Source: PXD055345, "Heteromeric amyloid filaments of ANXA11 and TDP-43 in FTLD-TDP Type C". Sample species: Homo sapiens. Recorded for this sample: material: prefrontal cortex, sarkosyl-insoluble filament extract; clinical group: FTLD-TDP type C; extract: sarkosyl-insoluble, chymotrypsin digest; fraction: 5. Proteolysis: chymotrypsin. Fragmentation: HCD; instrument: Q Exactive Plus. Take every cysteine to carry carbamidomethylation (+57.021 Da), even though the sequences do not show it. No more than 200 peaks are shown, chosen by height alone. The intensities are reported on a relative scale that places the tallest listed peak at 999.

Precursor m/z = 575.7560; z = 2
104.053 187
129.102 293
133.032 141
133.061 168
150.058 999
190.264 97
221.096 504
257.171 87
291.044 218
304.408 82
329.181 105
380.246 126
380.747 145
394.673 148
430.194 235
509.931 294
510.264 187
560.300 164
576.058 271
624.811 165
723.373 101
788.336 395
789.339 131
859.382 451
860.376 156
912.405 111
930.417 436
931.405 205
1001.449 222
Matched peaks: {"150.058": "y1 +M", "221.096": "y2 +A", "329.181": "b3 +KAE", "788.336": "b8", "394.673": "b8++", "859.382": "b9 +A", "430.194": "b9++", "930.417": "b10 +A", "1001.449": "b11 +A", "912.405": "b10-H2O", "104.053": "immonium M", "789.339": "b8 isotope"}
Proposed peptide: KAEDASGEAAAM
Assignment confidence: 90%
Modifications: none
Monoisotopic mass: 1149.4972 Da
Cleavages seen: 5 of 11
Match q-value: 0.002
From protein: Solute carrier family 12 member 5 (SLC12A5, Q9H2X9)
Residues: 238-249
Precursor neutral mass: 1149.497 Da
Peptide ends: one end was not made by the enzyme
Order not fixed by the main ion series: K1-E3, D4-E8